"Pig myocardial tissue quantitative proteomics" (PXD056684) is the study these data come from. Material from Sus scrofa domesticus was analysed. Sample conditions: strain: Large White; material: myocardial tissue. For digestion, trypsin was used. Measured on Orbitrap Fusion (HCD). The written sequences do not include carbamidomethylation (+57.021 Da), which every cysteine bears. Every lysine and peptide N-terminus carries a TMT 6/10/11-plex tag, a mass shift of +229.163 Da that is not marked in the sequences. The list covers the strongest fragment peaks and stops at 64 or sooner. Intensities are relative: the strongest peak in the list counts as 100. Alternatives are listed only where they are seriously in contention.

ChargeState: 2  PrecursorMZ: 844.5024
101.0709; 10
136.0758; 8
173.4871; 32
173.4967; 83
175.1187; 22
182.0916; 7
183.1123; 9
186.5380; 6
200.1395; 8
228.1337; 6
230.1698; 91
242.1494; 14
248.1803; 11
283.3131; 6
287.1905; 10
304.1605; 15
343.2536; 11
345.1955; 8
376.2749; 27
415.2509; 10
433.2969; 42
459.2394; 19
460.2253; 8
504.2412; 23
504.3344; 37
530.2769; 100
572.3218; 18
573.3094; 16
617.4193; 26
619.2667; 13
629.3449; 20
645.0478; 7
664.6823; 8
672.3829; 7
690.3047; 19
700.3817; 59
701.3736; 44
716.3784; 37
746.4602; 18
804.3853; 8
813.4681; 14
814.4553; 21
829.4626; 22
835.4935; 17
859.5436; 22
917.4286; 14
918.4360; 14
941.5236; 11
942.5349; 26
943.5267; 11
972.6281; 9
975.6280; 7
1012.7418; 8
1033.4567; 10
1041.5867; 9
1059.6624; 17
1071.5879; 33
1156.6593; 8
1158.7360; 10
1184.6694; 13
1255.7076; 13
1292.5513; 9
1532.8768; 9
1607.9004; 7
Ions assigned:
* 101.07 = Q immonium
* 230.17 = whole tag
* 242.15 = int(IAG)
* 287.19 = b1
* 376.27 = y1
* 415.25 = b2
* 433.30 = y2
* 504.33 = y3
* 530.28 = b3
* 617.42 = y4
* 629.34 = b4
* 716.38 = b5
* 746.46 = y5
* 829.46 = b6
* 835.49 = precursor-H2O++
* 859.54 = y6
* 972.63 = y7
* 1059.66 = y8
* 1071.59 = b8
* 1158.74 = y9
* 1184.67 = b9
* 1255.71 = b10
Peptide: GQDVSILEIAGK (99%)
PTMs: only the fixed ones
Monoisotopic mass: 1686.9922 Da
Explained intensity: 48%
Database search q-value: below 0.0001
Precursor neutral mass: 1686.990 Da
Stretches of unproven order: none
Probably co-isolated: NDLQLQVQAEQDNLADAEER, 3+, precursor 843.42. Ions: y1 175.12, y2 304.16, b2 459.24, y4 504.24, b3 572.32, y5 619.27, y6 690.30, b4 700.38, b5 813.47, y8 917.43, b6 941.52